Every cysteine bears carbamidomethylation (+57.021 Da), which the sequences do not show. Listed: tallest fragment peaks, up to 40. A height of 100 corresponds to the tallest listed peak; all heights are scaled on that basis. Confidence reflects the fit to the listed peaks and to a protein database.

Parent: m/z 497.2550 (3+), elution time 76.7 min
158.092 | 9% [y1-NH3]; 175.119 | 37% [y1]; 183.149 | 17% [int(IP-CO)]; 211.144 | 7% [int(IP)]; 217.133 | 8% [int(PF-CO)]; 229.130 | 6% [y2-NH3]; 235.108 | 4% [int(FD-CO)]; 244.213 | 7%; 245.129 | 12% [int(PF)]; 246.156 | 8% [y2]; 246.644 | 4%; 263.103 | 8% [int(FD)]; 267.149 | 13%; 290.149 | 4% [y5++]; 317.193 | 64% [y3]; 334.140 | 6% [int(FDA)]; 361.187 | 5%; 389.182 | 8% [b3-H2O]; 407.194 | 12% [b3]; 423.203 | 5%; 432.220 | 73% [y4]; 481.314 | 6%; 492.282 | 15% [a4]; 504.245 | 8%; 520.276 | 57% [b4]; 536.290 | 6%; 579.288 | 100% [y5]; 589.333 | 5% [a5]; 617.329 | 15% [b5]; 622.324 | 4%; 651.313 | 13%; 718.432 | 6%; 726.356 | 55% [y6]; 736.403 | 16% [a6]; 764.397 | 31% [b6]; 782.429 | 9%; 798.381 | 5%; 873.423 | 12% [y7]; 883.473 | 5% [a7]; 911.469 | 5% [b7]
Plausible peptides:
1. KYDIPFFFDAAR - 0.99
PTMs: none
Calculated monoisotopic mass: 1488.7402 Da
Mass error: +2.0 ppm
Matched intensity: 87%
Backbone bonds with an ion: 9 of 11
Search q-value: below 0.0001

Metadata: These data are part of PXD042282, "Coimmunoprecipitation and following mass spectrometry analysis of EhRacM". The material is from Entamoeba histolytica HM-1:IMSS. Experimental condition: strain: HM-1:IMSS; material: trophozoites; genotype: empty vector (pEhEx-HA mock); treatment: DSP crosslinking; medium: BIS medium; extract: anti-HA co-immunoprecipitation eluate. The proteins were cleaved with trypsin. The instrument was Orbitrap Fusion Lumos.